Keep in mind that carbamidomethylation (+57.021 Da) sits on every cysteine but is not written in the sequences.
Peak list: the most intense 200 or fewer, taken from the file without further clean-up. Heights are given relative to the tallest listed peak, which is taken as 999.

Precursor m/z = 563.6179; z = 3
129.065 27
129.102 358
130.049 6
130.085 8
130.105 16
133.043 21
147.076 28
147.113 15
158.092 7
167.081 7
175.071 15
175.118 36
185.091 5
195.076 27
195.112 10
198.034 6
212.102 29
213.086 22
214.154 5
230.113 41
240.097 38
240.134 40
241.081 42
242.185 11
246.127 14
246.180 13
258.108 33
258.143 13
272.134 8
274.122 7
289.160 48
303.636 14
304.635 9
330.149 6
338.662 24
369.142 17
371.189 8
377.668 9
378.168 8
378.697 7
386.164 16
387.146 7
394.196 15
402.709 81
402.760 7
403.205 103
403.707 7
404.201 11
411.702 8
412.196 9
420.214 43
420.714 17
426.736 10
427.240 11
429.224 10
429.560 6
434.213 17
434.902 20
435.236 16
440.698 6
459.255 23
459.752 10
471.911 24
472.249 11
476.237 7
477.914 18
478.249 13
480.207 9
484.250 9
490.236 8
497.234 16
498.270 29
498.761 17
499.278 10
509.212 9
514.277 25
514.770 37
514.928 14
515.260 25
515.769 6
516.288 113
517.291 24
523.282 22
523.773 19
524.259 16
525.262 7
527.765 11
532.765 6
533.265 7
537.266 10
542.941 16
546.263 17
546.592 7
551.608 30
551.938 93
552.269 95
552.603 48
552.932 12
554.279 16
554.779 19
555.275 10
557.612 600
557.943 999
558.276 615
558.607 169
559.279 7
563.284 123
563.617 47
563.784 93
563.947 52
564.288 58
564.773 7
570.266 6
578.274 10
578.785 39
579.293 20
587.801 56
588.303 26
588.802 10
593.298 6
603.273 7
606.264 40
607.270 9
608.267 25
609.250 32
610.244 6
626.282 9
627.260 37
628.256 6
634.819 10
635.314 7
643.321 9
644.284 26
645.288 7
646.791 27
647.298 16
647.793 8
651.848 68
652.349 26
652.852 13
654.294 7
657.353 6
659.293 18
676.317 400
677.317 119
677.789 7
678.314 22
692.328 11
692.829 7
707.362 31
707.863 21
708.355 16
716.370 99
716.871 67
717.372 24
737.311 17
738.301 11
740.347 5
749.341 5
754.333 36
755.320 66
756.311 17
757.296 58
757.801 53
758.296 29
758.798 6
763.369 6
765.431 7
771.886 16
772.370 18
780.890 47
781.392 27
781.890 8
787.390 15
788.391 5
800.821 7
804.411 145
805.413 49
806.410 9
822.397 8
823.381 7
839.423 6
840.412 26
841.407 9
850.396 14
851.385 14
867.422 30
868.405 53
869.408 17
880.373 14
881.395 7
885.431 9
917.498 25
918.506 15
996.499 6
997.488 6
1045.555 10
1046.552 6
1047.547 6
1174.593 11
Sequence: QEEKEQIKCLNNR - 99%
Calculated monoisotopic mass: 1687.8312 Da
Precursor mass error: +0.4 ppm
Backbone bonds with an ion: 12 of 12
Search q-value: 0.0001
Neutral mass: 1687.832 Da
Interpreted peaks: 557.943 is parent-17(3+); 558.276 is parent-17(3+) 13C; 557.612 is parent-18(3+); 676.317 is y5; 558.607 is parent-17(3+) 13C2; 804.411 is y6; 677.317 is y5 13C; 516.288 is y4; 403.205 is y3; 716.370 is y11(2+); 402.709 is y6(2+); 651.848 is y10(2+); 716.871 is y11(2+) 13C; 755.320 is b6-17; 587.801 is y9(2+); 868.405 is b7-17; 563.947 is parent(3+) 13C; 805.413 is y6 13C; 289.160 is y2; 780.890 is y12(2+); 563.617 is parent(3+); 241.081 is b2-17; 230.113 is a2; 240.134 is internal EK-18; 240.097 is b2-18; 514.770 is y8-17(2+); 627.260 is b5-17; 754.333 is b6-18; 175.118 is y1; 258.108 is b2; 707.362 is y11-18(2+); 867.422 is b7-18; 781.392 is y12(2+) 13C; 588.303 is y9(2+) 13C; 644.284 is b5; 652.349 is y10(2+) 13C; 917.498 is y7; 338.662 is y5(2+); 717.372 is y11(2+) 13C2; 517.291 is y4 13C; 459.255 is y7(2+); 678.314 is y5 13C2; 523.282 is y8(2+); 133.043 is C(cam) immonium; 707.863 is y11-18(2+) 13C; 434.902 is y10(3+); 579.293 is y9-17(2+); 772.370 is y12-17(2+); 477.914 is y11(3+); 659.293 is y5-17; 434.213 is b7-18(2+); 369.142 is b3-18; 869.408 is b7-17 13C; 497.234 is b4-18; 435.236 is y10(3+) 13C; 771.886 is y12-18(2+); 394.196 is y6-17(2+); 918.506 is y7 13C; 787.390 is y6-17; 246.127 is internal CL-28; 652.852 is y10(2+) 13C2; 258.143 is internal EK; 478.249 is y11(3+) 13C; 242.185 is internal IK; 1174.593 is y9; 692.328 is b11-17(2+); 459.752 is y7(2+) 13C; 634.819 is b10-18(2+); 578.274 is b9-18(2+); 1045.555 is y8; 588.802 is y9(2+) 13C2; 377.668 is b6-18(2+); 806.410 is y6 13C2; 885.431 is b7; 272.134 is y2-17; 781.890 is y12(2+) 13C2; 378.168 is b6-18(2+) 13C; 371.189 is internal EQI; 274.122 is internal CL; 692.829 is b11-17(2+) 13C; 387.146 is b3; 645.288 is b5 13C; 158.092 is y1-17; 330.149 is y5-17(2+); 1046.552 is y8 13C; 1047.547 is y8 13C2; 996.499 is b8-17; 788.391 is y6-17 13C

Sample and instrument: The study covers Homo sapiens and Mus musculus. Enzyme used for proteolysis: trypsin. Mass spectrometer used: Q Exactive.